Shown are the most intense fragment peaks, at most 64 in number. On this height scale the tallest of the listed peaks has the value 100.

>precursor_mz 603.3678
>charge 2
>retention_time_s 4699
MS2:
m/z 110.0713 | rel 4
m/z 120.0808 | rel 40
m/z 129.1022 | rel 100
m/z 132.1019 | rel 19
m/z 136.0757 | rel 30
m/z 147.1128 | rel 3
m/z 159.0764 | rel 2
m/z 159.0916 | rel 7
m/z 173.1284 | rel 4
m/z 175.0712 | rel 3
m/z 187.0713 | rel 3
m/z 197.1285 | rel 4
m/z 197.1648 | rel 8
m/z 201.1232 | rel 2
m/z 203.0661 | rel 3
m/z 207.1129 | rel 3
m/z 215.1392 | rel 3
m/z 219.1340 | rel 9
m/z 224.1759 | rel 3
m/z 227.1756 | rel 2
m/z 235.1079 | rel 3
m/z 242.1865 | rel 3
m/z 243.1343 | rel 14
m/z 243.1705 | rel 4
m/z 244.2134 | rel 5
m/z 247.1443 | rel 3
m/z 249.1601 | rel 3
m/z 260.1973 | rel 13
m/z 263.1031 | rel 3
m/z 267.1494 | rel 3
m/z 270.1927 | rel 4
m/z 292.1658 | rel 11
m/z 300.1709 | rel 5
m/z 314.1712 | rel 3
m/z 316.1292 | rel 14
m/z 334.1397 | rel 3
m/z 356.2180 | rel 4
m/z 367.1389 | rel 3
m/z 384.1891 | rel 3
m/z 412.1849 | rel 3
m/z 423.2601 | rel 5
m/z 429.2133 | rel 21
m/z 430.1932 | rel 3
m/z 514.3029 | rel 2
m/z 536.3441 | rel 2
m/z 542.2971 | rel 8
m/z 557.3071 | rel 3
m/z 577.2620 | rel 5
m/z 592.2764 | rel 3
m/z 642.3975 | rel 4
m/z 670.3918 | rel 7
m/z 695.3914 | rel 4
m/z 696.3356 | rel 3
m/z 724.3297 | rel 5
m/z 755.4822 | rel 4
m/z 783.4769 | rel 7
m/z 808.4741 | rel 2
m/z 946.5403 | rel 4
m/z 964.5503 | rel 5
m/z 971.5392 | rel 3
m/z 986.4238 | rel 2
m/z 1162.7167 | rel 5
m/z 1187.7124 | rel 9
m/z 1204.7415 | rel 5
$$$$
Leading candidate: KLWELLYKL (confident, 99%)
Modifications: none | Matched intensity: 32% | Cleavages seen: 6 of 8 | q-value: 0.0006 | Observed mass: 1204.721 Da
Peaks accounted for:
Y immonium	136.0757
int LWE	429.2133
y1	132.1019
y2	260.1973
int LWEL	542.2971
b5	670.3918
b6	783.4769
W immonium	159.0916
y3	423.2601
y7	964.5503
int ELL	356.2180
b7	946.5403
a6	755.4822
y2-NH3	243.1705
a5	642.3975
b2-H2O	224.1759
b2	242.1865
b4	557.3071
y4	536.3441
Further peaks fit a co-eluting peptide: KEGDFFFDSL/2 at m/z 602.78, with y2 219.1340, b4 430.1932, b5 577.2620, b6 724.3297, b8 986.4238

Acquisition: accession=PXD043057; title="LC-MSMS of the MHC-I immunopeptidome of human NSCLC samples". The biological material was derived from Homo sapiens. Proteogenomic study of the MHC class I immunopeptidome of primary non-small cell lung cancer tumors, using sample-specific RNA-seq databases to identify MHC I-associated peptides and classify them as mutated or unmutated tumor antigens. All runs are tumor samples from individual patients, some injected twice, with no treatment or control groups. Sample details: material: lung tumor tissue; clinical group: non-small cell lung carcinoma; extract: MHC class I immunoprecipitation (W6/32), eluted peptides. These are peptides measured without any protease digest. Instrument of acquisition: orbitrap.